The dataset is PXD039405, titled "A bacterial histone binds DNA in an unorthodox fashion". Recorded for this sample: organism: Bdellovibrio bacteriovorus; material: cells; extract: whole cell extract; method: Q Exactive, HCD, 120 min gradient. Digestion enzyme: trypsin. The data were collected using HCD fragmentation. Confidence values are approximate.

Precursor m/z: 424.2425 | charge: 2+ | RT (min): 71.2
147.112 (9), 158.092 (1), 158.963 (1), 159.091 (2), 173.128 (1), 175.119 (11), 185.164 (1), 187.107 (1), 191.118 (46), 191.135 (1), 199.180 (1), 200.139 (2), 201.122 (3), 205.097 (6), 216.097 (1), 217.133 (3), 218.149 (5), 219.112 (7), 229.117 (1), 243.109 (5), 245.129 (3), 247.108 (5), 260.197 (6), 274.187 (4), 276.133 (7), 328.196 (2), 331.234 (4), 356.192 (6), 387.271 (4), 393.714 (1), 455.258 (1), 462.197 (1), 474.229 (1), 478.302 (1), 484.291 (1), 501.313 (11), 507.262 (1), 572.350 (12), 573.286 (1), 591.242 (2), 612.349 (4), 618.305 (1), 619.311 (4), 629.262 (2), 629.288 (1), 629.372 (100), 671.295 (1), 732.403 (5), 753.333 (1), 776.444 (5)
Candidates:
1) AFGANIVR: 50%
2) AFGANLVR: 50%
I/L variants: identical fragment masses.
Precursor neutral mass: 846.470 Da
Fragment ions (best match):
158.09,y1-NH3+
175.12,y1+
191.12,a2+
205.10,FG internal
219.11,b2+
243.11,GAN internal
274.19,y2+
276.13,b3+
356.19,GANI internal
387.27,y3+
484.29,y4-NH3+
501.31,y4+
572.35,y5+
612.35,y6-NH3+
629.37,y6+
776.44,y7+